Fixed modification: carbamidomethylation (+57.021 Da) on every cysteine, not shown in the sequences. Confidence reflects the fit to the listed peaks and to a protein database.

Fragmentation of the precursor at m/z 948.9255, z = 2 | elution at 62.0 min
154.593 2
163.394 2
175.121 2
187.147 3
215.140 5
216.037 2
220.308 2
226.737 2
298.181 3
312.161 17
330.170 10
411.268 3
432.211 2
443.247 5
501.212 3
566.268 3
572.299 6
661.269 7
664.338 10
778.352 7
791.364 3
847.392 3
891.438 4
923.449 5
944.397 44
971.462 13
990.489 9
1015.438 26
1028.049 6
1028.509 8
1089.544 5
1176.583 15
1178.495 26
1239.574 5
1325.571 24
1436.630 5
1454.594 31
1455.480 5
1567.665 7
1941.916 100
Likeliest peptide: DTLIEFYAPWCGHCK (fairly high)
PTMs: only the fixed ones
Formula: C86H121N21O24S2
Theoretical neutral mass: 1895.8335 Da
Precursor error: +1.6 ppm
Explained intensity: 47%
Backbone bonds with an ion: 7 of 14
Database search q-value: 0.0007
Neutral mass: 1895.836 Da
Annotation:
ion	m/z
y7	944.397
y11	1454.594
y9	1178.495
y8	1015.438
y10	1325.571
b3-H2O	312.161
b3	330.170
y5	661.269
b5	572.299
b4	443.247
int. TL	215.140
int. TL-CO	187.147

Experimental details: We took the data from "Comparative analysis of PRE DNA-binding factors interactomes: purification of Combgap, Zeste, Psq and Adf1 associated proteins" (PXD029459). Sample origin: Drosophila melanogaster. Recorded for this sample: strain: S2 cells; material: nuclear extract; extract: immunoprecipitation eluate. Digestion enzyme: trypsin. The instrument in this experiment was Orbitrap Fusion Lumos.